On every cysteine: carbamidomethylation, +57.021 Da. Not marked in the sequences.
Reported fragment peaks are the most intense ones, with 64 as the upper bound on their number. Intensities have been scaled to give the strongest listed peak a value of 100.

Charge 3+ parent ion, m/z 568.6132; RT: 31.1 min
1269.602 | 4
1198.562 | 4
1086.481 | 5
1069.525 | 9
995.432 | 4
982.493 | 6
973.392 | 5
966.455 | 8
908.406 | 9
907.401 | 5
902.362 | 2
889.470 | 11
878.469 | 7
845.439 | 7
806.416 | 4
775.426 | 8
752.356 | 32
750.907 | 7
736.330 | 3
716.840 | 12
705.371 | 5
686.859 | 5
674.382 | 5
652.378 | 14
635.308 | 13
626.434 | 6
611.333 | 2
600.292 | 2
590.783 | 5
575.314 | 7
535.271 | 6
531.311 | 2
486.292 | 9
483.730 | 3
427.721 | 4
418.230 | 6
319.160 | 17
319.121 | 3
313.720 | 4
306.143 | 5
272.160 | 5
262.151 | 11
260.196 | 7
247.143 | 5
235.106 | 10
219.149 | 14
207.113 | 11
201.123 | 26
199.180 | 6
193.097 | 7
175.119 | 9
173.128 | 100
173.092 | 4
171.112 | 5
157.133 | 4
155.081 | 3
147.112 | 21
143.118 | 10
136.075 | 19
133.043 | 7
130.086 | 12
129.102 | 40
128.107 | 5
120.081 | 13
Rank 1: TVAYAESHDQALVGDK (very strong)
Monoisotopic mass: 1702.8162 Da; Mass error: +0.9 ppm; Intensity explained: 61%; Bond coverage: 11 of 15; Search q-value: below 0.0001; Protein match: 1,4-alpha-glucan branching enzyme (100118463, A0A7M7H6I2); Residues: 468-483; Precursor neutral mass: 1702.818 Da
Peaks accounted for:
129.102,y1-18
130.086,y1-17
136.075,immonium Y
143.118,int(VA-28)
147.112,y1
171.112,int(VA)
173.128,a2
201.123,b2
207.113,int(AY-28)
235.106,int(AY)
272.160,b3
306.143,int(AYA)
319.160,y3
418.230,y4
531.311,y5
535.271,y10(2+)
590.783,y11-18(2+)
635.308,b6
716.840,y13(2+)
752.356,y14(2+)
845.439,y8
982.493,y9
1069.525,y10
1198.562,y11
1269.602,y12

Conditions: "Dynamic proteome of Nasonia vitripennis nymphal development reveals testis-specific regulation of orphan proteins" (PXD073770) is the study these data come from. Biological source: Nasonia vitripennis. Proteolytic enzyme: trypsin. Mass spectrometer used: Q Exactive HF.